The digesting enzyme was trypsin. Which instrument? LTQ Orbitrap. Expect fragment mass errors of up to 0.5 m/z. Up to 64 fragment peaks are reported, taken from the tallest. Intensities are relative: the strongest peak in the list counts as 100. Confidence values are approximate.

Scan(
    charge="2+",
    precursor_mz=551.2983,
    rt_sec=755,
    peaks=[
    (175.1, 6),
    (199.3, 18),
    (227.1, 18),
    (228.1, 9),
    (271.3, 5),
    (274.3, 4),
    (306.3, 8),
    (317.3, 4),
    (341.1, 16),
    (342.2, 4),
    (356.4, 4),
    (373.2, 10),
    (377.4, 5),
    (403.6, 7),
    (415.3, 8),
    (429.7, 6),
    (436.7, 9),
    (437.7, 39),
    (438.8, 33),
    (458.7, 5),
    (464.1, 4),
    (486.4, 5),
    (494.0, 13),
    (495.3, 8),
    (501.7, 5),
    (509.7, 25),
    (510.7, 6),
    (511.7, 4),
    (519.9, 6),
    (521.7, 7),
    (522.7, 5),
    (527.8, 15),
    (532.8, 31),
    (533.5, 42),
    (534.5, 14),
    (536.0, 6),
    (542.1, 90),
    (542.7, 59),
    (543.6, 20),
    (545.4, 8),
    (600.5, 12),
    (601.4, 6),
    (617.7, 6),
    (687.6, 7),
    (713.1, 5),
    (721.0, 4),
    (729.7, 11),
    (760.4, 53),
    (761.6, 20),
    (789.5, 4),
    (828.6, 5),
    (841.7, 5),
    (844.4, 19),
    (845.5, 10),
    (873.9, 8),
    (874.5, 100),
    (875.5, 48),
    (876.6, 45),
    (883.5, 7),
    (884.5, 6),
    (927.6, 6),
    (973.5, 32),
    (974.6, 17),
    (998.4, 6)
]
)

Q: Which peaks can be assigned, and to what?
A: y1 +R (175.1), y2 +V (274.3), y5 +VQV (600.5), y7 +DE (844.4), y8 +E (973.5), b3 +KED (373.2), b7 (828.6), b8 +V (927.6), y6 or b6 (729.7), precursor-H2O 2+ (542.1), y7 isotope (845.5), y8 isotope (974.6)

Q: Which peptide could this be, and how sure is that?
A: KEDEVQVVR - 99%

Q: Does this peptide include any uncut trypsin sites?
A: Yes; the enzyme missed 1, after K1.

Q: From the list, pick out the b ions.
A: b3, b7 and b8.

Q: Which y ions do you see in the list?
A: y1, y2, y5, y7 and y8.

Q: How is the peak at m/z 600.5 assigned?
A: The signal at m/z 600.5 is annotated y5: the last 5 residues (VQVVR), charge 1+.